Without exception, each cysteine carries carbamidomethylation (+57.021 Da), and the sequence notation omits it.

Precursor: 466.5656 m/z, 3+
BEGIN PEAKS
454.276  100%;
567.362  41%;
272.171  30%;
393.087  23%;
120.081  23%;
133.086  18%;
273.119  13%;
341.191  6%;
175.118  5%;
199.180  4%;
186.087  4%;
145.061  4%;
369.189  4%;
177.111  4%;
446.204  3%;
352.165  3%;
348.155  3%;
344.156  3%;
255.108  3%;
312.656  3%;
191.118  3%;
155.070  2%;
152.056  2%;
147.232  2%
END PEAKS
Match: SGQAFELILS[+79.9663]PR [99%]
Modified residues: phosphorylation on S10
Elemental formula: C59H97N16O21P
Matched intensity: 77%
From protein: Stathmin (STMN1, P16949)
Neutral mass: 1396.675 Da
Cleavage: one end was not made by the enzyme
Residues the ladder does not order: S1-G2, F5-S10
Peak annotations:
BEGIN PEAKS
454.276  100% (y4-H3PO4);
567.362  41% (y5-H3PO4);
272.171  30% (y2);
393.087  23% (?);
120.081  23% (imm F);
133.086  18% (?);
273.119  13% (b3);
341.191  6% (y3-H3PO4);
175.118  5% (y1);
199.180  4% (?);
186.087  4% (internal-GQ);
145.061  4% (b2);
369.189  4% (?);
177.111  4% (?);
446.204  3% (?);
352.165  3% (?);
348.155  3% (internal-AFE);
344.156  3% (b4);
255.108  3% (b3-H2O);
312.656  3% (?);
191.118  3% (?);
155.070  2% (?);
152.056  2% (?);
147.232  2% (?)
END PEAKS

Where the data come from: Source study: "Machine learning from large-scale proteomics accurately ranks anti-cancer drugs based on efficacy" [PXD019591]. The sample was sourced from Homo sapiens. Proteins were proteolysed with trypsin. Mass spectrometer used: Q Exactive Plus.